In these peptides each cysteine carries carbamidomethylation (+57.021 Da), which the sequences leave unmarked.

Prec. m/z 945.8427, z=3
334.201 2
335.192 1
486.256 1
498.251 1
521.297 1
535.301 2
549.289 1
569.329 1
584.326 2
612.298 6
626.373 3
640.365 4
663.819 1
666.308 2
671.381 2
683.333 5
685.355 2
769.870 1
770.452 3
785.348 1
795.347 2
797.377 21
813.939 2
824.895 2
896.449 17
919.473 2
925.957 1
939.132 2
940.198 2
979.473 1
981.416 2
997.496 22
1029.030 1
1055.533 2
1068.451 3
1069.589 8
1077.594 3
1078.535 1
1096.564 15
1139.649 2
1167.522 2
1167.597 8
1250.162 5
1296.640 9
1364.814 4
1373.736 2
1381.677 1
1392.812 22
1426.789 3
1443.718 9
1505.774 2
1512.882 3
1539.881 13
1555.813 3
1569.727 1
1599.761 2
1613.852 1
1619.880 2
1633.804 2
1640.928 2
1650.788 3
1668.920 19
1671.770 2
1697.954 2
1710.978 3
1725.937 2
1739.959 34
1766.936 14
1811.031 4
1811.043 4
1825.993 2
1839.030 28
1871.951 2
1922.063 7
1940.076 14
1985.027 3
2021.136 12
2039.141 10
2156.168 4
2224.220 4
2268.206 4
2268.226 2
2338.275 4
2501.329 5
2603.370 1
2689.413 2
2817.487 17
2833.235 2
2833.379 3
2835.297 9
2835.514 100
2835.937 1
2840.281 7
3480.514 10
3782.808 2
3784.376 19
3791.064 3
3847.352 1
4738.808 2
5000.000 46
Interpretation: KDEINKDLLPLLFEAVTVNANYTSK
Confidence: very strong, 99%
Next best: none
Mods: none
Molecular formula: C128H207N31O41
Theoretical neutral mass: 2834.5066 Da
Precursor mass error: -0.1 ppm
Share of listed intensity explained: 65%
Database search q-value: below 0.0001
Order not fixed by the main ion series: K1-I4, N5-L9, P10-L11, T23-S24
Matched peaks:
mz,ion
335.192,y3
486.256,b4
498.251,y4
535.301,b9++
612.298,y5
640.365,b11++
666.308,y6-NH3
671.381,int(PLLFEA)
683.333,y6
770.452,b13++
797.377,y7
896.449,y8
979.473,y9-H2O
997.496,y9
1069.589,b9
1096.564,y10
1167.597,y11
1296.640,y12
1364.814,a12
1392.812,b12
1443.718,y13
1539.881,b13
1640.928,a14
1668.920,b14
1739.959,b15
1766.936,y16
1811.031,a16
1839.030,b16
1922.063,b17-H2O
1940.076,b17
2021.136,b18-H2O
2039.141,b18
2224.220,b20
2338.275,b21
2501.329,b22
2689.413,b24
2835.514,parent

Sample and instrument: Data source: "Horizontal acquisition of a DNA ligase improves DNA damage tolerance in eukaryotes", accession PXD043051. The analysed material came from Adineta vaga. Cleaved with trypsin. Which instrument? timsTOF Pro.